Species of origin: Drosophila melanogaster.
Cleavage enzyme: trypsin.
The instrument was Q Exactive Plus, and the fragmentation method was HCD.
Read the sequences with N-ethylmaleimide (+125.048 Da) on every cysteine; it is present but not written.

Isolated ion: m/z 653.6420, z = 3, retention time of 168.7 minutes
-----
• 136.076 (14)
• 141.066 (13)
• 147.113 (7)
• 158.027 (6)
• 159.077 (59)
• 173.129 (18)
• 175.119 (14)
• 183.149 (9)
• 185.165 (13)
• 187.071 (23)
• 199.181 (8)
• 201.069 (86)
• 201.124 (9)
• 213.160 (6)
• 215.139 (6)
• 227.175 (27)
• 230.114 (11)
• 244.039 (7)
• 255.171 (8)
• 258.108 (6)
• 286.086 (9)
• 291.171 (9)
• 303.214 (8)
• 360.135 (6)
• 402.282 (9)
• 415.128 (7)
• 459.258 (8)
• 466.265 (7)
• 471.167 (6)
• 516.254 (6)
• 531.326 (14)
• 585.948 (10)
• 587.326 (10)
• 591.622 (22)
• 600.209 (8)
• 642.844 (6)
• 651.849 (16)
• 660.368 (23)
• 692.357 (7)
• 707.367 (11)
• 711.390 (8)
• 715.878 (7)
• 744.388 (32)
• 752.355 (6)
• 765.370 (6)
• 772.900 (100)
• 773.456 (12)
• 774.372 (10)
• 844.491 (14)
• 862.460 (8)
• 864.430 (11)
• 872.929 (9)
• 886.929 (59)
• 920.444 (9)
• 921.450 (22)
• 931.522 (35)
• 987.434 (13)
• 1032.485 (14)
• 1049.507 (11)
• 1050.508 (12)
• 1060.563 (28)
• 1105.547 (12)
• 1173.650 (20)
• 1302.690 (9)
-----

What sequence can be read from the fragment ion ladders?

With m/z 653.6420 and charge 3+, the precursor has a neutral mass of 1957.904 Da.

Starting from water plus a proton (19.018), the y series reads from the C-terminus:
y1 147.113: +128.095 = K
y2 303.214: +156.101 = R
y3 402.282: +99.068 = V
y4 531.326: +129.044 = E
y5 660.368: +129.042 = E
y6 773.456: +113.088 = L/I
y7 844.491: +71.035 = A
y8 931.522: +87.031 = S
y9 1060.563: +129.041 = E
y10 1173.650: +113.087 = L/I
y11 1302.690: +129.040 = E
Whole peptide (MH+) minus the last y ion: 656.22 = a stretch of undetermined residues

Here is the b series, read from the N-terminus and starting from a proton (1.007):
b(n) 187.071: +186.064 = a gap (could be W, or A + D, or E + G, in either order)
b(n) 415.128: +228.057 = C(+125.05)

Joining the ladders at b 415.128 and y 1302.690: 242.10 = a gap (could be N + Q, in either order)

Partial sequence: {186.064}C{242.10}ELESALEEVRK. L is written for L/I.

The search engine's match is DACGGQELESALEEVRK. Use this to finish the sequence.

- DA: calculated 186.064, observed 186.064
- GGQ: calculated 242.102, observed 242.10
Its calculated mass is 1957.905 Da, and the precursor gives 1957.904.

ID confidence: almost certain, 99%
Explained peaks: y1 at 147.113; a2 at 159.077; b2 at 187.071; internal QE-CO at 230.114; internal QE at 258.108; internal CG at 286.086; y2 at 303.214; y3 at 402.282; b3 at 415.128; y8^2 at 466.265; internal CGGQ at 471.167; y4 at 531.326; y10^2 at 587.326; y15^3 at 591.622; y11-H2O^2 at 642.844; y11^2 at 651.849; y5 at 660.368; y12-NH3^2 at 707.367; y12^2 at 715.878; y13^2 at 744.388; y14^2 at 772.900; y6 at 773.456; y7 at 844.491; y15^2 at 886.929; y8 at 931.522; y9 at 1060.563; y10 at 1173.650; y11 at 1302.690